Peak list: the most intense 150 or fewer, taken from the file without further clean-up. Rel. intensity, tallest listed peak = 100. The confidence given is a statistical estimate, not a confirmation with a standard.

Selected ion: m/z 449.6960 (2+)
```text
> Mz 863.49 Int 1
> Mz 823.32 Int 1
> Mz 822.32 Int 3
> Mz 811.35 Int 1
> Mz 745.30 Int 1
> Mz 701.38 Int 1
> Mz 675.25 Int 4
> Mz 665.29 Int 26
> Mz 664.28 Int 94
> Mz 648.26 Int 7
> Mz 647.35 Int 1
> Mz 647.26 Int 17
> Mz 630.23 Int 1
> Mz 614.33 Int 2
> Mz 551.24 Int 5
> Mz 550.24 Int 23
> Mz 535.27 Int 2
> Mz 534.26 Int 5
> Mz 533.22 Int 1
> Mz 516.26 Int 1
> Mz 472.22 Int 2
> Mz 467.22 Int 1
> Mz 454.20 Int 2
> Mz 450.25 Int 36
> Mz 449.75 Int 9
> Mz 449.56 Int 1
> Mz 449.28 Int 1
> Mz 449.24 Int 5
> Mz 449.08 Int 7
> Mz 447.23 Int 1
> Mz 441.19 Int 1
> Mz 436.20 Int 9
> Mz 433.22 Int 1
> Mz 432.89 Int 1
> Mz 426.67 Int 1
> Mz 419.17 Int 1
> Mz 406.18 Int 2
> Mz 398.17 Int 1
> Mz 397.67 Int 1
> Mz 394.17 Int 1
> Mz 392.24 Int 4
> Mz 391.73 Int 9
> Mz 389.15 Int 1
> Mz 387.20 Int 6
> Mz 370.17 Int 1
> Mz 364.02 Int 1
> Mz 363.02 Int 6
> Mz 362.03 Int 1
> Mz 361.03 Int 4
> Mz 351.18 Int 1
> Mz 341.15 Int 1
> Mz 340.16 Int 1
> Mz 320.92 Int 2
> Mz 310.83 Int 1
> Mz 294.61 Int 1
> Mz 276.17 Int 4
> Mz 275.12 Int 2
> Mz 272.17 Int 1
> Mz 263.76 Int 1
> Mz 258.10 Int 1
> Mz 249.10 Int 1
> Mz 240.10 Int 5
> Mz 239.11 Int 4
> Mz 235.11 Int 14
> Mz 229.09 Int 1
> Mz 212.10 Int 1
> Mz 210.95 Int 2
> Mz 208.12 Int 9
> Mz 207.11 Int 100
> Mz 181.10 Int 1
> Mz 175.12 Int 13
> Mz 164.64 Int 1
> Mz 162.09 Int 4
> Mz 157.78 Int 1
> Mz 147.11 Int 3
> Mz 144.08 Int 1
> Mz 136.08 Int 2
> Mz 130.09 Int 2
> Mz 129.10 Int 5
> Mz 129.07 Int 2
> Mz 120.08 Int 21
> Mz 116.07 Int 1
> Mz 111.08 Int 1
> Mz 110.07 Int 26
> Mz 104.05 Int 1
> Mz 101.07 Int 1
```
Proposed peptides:
1. SFNNC(cam)TR [confident, 99%]
Formula: C35H55N13O13S
Theoretical neutral mass: 897.3763 Da
Explained intensity: 63%
Protein match: Zinc finger protein with KRAB and SCAN domains 2 (ZKSCAN2, Q63HK3)
Protein positions: 895-901
Organism: Homo sapiens
Order not fixed by the main ion series: none
Ion assignments: 175.12: y1 | 276.17: y2 | 436.20: y3 | 550.24: y4 | 664.28: y5 | 811.35: y6 | 406.18: y6 2+ | 235.11: b2 | 419.17: y3-NH3 | 533.22: y4-NH3 | 647.26: y5-NH3 | 397.67: y6-NH3 2+ | 207.11: a2 | 229.09: internal NN | 120.08: imm(F) | 208.12: a2 iso1 | 398.17: y6-NH3 2+ iso1 | 551.24: y4 iso1 | 648.26: y5-NH3 iso1 | 665.29: y5 iso1

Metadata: This one is from Homo sapiens. The sample: strain: U2OS; material: cells; method: Q Exactive HF; fraction: F2. Protein cleavage by trypsin. Fragmentation method: HCD.